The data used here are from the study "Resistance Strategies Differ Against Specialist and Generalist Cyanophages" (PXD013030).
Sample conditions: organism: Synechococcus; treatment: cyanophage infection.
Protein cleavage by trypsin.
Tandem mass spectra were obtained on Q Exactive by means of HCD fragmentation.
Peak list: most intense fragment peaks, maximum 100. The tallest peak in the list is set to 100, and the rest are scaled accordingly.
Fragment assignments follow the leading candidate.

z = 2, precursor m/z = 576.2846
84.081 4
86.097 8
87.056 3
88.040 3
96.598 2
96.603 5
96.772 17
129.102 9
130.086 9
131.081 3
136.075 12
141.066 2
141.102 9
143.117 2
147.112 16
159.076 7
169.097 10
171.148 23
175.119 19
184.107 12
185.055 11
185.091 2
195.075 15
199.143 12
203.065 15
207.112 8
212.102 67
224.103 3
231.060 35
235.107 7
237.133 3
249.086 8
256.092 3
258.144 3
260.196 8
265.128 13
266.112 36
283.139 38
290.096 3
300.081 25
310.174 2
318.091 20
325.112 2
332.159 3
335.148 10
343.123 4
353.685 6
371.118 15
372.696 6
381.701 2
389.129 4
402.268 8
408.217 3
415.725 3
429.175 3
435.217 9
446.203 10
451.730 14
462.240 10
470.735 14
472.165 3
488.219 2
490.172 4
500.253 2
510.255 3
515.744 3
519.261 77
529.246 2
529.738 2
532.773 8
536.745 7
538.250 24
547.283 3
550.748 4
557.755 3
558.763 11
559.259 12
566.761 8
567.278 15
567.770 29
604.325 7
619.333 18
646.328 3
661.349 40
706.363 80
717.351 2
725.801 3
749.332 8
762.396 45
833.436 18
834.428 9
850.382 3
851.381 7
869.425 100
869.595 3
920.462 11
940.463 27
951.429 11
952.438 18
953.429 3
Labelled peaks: 175.119 [y1], 335.148 [y2], 619.333 [y4], 706.363 [y5], 353.685 [y5^2+], 869.425 [y6], 435.217 [y6^2+], 940.463 [y7], 470.735 [y7^2+], 519.261 [y8^2+], 212.102 [b2], 283.139 [b3], 446.203 [b4], 510.255 [y8-H2O^2+], 195.075 [b2-NH3], 265.128 [b3-H2O], 266.112 [b3-NH3], 429.175 [b4-NH3], 87.056 [a1], 184.107 [a2], 567.278 [p-H2O^2+], 567.770 [p-NH3^2+], 141.102 [int(PA-CO)], 169.097 [int(PA)], 207.112 [int(AY-CO)], 235.107 [int(AY)], 332.159 [int(PAY)], 136.075 [immonium Y]
Candidates:
* NPAYSVK[Carbamidomethyl]C[Carbamidomethyl]R [75%]
Precursor neutral mass: 1150.555 Da